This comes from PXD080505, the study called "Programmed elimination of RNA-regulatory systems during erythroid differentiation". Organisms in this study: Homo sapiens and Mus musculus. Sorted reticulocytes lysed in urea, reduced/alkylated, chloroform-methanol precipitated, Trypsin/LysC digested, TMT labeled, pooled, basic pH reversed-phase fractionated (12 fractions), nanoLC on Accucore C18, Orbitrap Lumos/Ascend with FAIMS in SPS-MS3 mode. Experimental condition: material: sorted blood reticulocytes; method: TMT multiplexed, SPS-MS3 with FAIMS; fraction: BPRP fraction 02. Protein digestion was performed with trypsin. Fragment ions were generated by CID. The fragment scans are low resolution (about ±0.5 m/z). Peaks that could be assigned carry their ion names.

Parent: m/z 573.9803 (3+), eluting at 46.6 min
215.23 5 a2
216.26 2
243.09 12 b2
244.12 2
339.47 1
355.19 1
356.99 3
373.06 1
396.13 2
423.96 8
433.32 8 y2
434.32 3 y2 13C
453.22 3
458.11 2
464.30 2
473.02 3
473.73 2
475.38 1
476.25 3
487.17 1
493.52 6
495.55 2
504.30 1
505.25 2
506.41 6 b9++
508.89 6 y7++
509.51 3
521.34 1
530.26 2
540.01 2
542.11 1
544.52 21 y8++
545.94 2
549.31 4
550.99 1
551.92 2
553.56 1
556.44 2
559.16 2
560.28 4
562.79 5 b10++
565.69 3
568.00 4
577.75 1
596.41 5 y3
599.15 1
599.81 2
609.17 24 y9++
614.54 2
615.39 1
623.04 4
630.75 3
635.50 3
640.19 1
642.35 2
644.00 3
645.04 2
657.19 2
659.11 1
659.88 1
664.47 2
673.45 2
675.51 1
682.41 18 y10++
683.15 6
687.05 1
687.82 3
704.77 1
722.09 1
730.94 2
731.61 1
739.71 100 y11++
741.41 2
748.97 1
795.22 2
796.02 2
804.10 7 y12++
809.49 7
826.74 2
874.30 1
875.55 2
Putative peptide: LENFEAAVHLYGK[+229.1629] (0.99)
Formula: C77[13C]4H123N18[15N]O22
Monoisotopic mass: 1718.9195 Da
Explained intensity: 59%
Cleavages seen: 9 of 12
Source protein: Small glutamine-rich tetratricopeptide repeat-containing protein alpha (Sgta, Q8BJU0)
Position in protein: 105-117
Organism: Mus musculus
Measured neutral mass: 1718.919 Da
Order not shown by the fragments: A7-H9, G12-K13